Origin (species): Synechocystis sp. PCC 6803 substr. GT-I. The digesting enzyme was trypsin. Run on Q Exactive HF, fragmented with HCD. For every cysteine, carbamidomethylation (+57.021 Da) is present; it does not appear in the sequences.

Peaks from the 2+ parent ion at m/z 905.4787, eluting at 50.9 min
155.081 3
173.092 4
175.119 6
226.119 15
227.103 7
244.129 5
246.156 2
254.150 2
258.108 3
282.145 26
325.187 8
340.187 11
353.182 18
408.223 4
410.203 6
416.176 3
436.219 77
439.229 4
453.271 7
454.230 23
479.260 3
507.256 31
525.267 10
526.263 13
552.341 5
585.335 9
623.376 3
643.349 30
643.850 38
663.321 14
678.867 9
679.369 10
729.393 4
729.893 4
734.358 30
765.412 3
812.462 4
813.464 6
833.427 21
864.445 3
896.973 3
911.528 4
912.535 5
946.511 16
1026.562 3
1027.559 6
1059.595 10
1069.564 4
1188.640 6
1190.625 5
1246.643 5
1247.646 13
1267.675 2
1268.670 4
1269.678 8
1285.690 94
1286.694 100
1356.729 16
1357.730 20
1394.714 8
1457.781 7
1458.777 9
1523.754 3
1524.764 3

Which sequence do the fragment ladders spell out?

With m/z 905.4787 and charge 2+, the precursor has a neutral mass of 1808.943 Da.

Start at 19.018 (water plus a proton) and follow the y series from the C-terminus:
y1 175.119: +156.101 = R
y3 439.229: +264.110 = a gap consistent with T + Y
y4 526.263: +87.034 = S
y5 663.321: +137.058 = H
y6 734.358: +71.037 = A
y7 833.427: +99.069 = V
y8 946.511: +113.084 = L/I
y9 1059.595: +113.084 = L/I
y10 1188.640: +129.045 = E
y11 1285.690: +97.050 = P
y12 1356.729: +71.039 = A
y13 1457.781: +101.052 = T
From the last y ion up to MH+: 352.17 = residues left unassigned

b series, N-terminal residue first, counted from a proton (1.007):
b(n) 282.145: +281.138 = residues left unassigned
b(n) 353.182: +71.037 = A
b(n) 454.230: +101.048 = T
b(n) 525.267: +71.037 = A
b(n) 864.445: +339.178 = residues left unassigned

Together the steps give [gap 281.138]ATAPELLVAHS[gap 264.110]R, with each open stretch written as its mass. Any L could be I.

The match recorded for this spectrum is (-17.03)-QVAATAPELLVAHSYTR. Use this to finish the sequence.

- (-17.03)-QVA: calculated 281.138, observed 281.138
- YT: calculated 264.111, observed 264.110
Its calculated mass is 1808.942 Da, and the precursor gives 1808.943.

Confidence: very high
Matched peaks:
y11+i 1286.694
y11 1285.690
b5-18 436.219
y11^2+i 643.850
b6-18 507.256
y6 734.358
y11^2 643.349
b3 282.145
b5 454.230
y7 833.427
y12+i 1357.730
b4 353.182
y12 1356.729
y8 946.511
internal AAT-18 226.119
y5 663.321
y4 526.263
internal PEL 340.187
y9 1059.595
b6 525.267
y12^2+i 679.369
y13+i 1458.777
y12^2 678.867
a4 325.187
internal PE 227.103
y13 1457.781
internal PELL 453.271
y1 175.119
y10 1188.640
internal AAT 244.129
internal PELLV 552.341
y11-17 1268.670
y13^2+i 729.893
y13^2 729.393
y3 439.229
internal AT 173.092
b9 864.445
internal PELLVA 623.376
internal AT-18 155.081
precursor-17^2 896.973
a3 254.150
b13-17 1267.675
Probably co-isolated: ASQEFGYDVNLPEIAR (2+), giving y2 246.156, b4 416.176, y5 585.335, y7 812.462, y8 911.528, y9 1026.562, y11 1246.643